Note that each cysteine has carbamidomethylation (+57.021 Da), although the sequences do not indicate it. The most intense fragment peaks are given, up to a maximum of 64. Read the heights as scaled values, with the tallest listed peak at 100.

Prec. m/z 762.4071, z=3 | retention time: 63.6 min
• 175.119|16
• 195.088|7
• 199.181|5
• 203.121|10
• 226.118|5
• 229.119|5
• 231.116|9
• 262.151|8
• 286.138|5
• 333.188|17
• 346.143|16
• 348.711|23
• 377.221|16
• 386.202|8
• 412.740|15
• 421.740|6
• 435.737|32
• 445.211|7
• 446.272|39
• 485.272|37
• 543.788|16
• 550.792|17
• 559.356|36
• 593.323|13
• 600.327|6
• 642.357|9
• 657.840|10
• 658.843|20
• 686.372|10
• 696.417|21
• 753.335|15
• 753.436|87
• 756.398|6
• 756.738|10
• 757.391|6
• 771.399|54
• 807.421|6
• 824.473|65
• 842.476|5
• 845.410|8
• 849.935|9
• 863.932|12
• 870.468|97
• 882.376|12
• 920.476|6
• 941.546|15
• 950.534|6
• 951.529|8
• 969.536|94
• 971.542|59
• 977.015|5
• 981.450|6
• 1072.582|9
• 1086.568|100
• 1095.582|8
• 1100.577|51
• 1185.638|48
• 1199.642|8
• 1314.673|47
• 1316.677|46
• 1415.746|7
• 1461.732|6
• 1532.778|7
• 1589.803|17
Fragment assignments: 175.119 y1 +R, 262.151 y2 +S, 333.188 y3 +A, 446.272 y4 +L, 559.356 y5 +I, 696.417 y6 +H, 348.711 y6²⁺, 753.436 y7 +G, 377.221 y7²⁺, 824.473 y8 +A, 412.740 y8²⁺, 971.542 y9 +F, 1086.568 y10 +D, 543.788 y10²⁺, 1185.638 y11 +V, 593.323 y11²⁺, 1316.677 y12 +M, 658.843 y12²⁺, 1415.746 y13 +V, 686.372 y19³⁺, 229.119 b2 +LD, 642.357 b6, 771.399 b7 +E, 386.202 b7²⁺, 870.468 b8 +V, 435.737 b8²⁺, 969.536 b9 +V, 485.272 b9²⁺, 1100.577 b10 +M, 550.792 b10²⁺, 1199.642 b11 +V, 600.327 b11²⁺, 1314.673 b12 +D, 657.840 b12²⁺, 1461.732 b13 +F, 1532.778 b14 +A, 1589.803 b15 +G, 863.932 b16²⁺ +H, 920.476 b17²⁺ +I, 977.015 b18²⁺ +L, 951.529 b9-H2O, 842.476 a8, 941.546 a9, 1072.582 a10, 756.398 precursor-H2O³⁺, 756.738 precursor-NH3³⁺, 195.088 internal GH, 203.121 internal VM-CO, 231.116 internal VM, 346.143 internal MVD, 445.211 internal VMVD
Peptide: LDRGSIEVVMVDFAGHILASR
Posterior probability: 99%
Alternatives: nothing close
Calculated monoisotopic mass: 2284.1998 Da; Bond coverage: 16 of 20; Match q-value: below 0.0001; Protein's organism: Cupriavidus necator; Neutral mass: 2284.199 Da; Order not shown by the fragments: L1-D2, R3-I6

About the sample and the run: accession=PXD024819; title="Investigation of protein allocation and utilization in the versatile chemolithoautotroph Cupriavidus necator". The specimen is from Cupriavidus necator H16. Recorded for this sample: strain: H16 (DSM 428); genome: GCA_000009285.2; material: whole cells; setting: chemostat steady state; medium: minimal medium, ammonium limitation (fructose carbon source); dilution rate: 0.20 per hour. Protease: trypsin. Fragmentation was carried out by HCD, with Q Exactive HF as the instrument.